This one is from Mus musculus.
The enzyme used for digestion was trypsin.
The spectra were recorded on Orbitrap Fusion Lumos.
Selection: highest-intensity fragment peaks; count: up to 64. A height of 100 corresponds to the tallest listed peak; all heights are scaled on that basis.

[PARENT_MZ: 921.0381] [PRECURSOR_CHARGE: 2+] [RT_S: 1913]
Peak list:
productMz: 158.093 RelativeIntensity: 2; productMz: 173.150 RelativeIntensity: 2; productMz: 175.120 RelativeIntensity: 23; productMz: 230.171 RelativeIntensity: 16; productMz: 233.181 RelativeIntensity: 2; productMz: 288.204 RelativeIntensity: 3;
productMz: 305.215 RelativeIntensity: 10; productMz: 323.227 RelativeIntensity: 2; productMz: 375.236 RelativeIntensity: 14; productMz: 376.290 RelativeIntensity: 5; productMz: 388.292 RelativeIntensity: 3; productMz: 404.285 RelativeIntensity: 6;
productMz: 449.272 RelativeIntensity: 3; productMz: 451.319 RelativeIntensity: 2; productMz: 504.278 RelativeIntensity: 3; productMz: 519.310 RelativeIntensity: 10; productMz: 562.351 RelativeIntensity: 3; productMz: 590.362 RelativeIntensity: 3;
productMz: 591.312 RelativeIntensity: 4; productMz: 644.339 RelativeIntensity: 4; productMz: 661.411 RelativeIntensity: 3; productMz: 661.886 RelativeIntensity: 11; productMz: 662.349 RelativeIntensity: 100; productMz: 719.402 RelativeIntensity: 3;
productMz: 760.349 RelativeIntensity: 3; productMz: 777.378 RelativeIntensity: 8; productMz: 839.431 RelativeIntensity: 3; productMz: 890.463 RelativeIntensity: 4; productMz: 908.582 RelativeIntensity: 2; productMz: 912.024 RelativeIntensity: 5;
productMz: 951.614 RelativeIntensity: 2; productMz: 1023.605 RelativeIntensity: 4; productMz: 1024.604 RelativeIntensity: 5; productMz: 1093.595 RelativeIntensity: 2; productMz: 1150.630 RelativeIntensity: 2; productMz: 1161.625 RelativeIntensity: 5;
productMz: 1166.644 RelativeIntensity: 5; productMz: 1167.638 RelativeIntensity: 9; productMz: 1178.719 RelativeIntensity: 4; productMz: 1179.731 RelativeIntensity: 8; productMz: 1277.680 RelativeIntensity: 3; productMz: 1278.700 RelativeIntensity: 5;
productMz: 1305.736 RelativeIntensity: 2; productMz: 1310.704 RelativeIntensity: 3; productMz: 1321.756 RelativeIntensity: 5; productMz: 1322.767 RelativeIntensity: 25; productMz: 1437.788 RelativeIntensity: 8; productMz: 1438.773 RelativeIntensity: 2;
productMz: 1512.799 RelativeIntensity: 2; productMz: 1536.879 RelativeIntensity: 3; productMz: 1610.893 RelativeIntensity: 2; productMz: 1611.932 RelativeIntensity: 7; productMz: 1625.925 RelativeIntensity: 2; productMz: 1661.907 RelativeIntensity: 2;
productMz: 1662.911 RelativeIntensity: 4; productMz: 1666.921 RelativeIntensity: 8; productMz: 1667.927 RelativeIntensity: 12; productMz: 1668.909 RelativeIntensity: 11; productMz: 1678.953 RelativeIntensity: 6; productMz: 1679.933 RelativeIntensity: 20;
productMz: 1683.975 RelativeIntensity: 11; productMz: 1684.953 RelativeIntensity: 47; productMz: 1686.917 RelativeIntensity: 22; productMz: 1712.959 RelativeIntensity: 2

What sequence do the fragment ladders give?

The neutral mass is 1840.062 Da for the 2+ precursor at m/z 921.0381.

With water plus a proton (19.018) as the starting point, the y ladder from the C-terminus reads:
y1 175.120: +156.102 = R
y2 288.204: +113.084 = L/I
y3 375.236: +87.032 = S
y4 504.278: +129.042 = E
y5 591.312: +87.034 = S
y6 662.349: +71.037 = A
y7 777.378: +115.029 = D
y8 890.463: +113.085 = L/I
y9 1322.767: +432.304 = K(+304.21)
y10 1437.788: +115.021 = D
Remainder from the last y ion to MH+: 403.28 = V with the terminal +304.21

b series, read from the N-terminus, starting from a proton (1.007):
b1 404.285: +403.278 = V with the terminal +304.21
b2 519.310: +115.025 = D
b3 951.614: +432.304 = K(+304.21)
b5 1179.731: +228.117 = a gap, perhaps D + L/I, or E + V

(tmtpro)-VDK(tmtpro)LDASESLR, calculated mass 1840.055 Da, is the peptide that was matched. The steps do not tell L from I, so the letters chosen there are not shown by the ladders.

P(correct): 0.99
Peak labels:
m/z 175.120: y1
m/z 288.204: y2
m/z 375.236: y3
m/z 504.278: y4
m/z 591.312: y5
m/z 662.349: y6
m/z 777.378: y7
m/z 890.463: y8
m/z 1322.767: y9
m/z 661.886: y9(2+)
m/z 1437.788: y10
m/z 719.402: y10(2+)
m/z 404.285: b1
m/z 519.310: b2
m/z 951.614: b3
m/z 1179.731: b5
m/z 590.362: b5(2+)
m/z 158.093: y1-17
m/z 644.339: y6-18
m/z 760.349: y7-17
m/z 1305.736: y9-17
m/z 376.290: a1
m/z 912.024: precursor-18(2+)
m/z 305.215: whole tag